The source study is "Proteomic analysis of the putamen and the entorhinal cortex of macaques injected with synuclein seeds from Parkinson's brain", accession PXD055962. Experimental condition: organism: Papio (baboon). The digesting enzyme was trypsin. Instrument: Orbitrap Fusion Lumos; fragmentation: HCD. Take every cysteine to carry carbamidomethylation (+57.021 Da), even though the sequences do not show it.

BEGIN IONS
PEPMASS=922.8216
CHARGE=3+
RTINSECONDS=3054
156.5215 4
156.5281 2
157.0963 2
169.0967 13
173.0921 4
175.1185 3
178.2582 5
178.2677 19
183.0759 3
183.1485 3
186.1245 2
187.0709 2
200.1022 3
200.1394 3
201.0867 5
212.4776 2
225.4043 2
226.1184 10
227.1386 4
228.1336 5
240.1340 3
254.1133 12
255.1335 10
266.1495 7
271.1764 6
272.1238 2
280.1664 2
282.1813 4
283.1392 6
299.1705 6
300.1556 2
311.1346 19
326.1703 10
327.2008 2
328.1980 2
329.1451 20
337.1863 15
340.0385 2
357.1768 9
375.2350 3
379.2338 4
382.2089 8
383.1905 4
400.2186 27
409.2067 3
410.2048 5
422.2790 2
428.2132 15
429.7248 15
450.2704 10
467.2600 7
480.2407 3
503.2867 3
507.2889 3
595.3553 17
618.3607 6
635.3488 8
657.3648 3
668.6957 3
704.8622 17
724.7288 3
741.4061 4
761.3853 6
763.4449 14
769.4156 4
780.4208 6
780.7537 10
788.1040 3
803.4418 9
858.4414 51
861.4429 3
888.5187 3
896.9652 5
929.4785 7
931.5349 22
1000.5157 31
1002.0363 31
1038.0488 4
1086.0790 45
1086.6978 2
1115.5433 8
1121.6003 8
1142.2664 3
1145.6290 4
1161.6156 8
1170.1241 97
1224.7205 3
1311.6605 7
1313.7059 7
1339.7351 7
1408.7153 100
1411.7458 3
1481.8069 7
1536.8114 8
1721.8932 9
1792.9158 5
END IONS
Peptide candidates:
1) EAAGVPAPAPLAGQKPPVDAAPGGGSGALSR: 0.99
Modified residues: none
Calculated monoisotopic mass: 2765.4460 Da
Ion assignments: internal GV = 157.0963, internal PA = 169.0967, a2 = 173.0921, y1 = 175.1185, b2-H2O = 183.0759, internal DA = 187.0709, internal AAG = 200.1022, b2 = 201.0867, internal APG = 226.1184, internal AGV = 228.1336, internal APA = 240.1340, b3-H2O = 254.1133, internal PAP = 266.1495, b3 = 272.1238, internal APL = 282.1813, internal APGG = 283.1392, internal AAGV = 299.1705, b4-H2O = 311.1346, b4 = 329.1451, internal PAPA = 337.1863, internal VDAA = 357.1768, y3 = 375.2350, internal PAPL = 379.2338, internal PVDA = 383.1905, a5 = 400.2186, internal PPVD = 409.2067, b5-H2O = 410.2048, internal KPPV = 422.2790, b5 = 428.2132, y10++ = 429.7248, internal PAPLA = 450.2704, internal PLAGQ = 467.2600, internal PPVDA = 480.2407, internal PAPLAG = 507.2889, internal PLAGQK = 595.3553, y16++ = 704.8622, y9 = 761.3853, y10 = 858.4414, b10 = 861.4429, y20++ = 896.9652, y11 = 929.4785, y12 = 1000.5157, y22++ = 1002.0363, y24++ = 1086.0790, y13 = 1115.5433, y25++ = 1121.6003, y26-NH3++ = 1161.6156, y26++ = 1170.1241, y15 = 1311.6605, y16 = 1408.7153, y17 = 1536.8114, y19 = 1721.8932, y20 = 1792.9158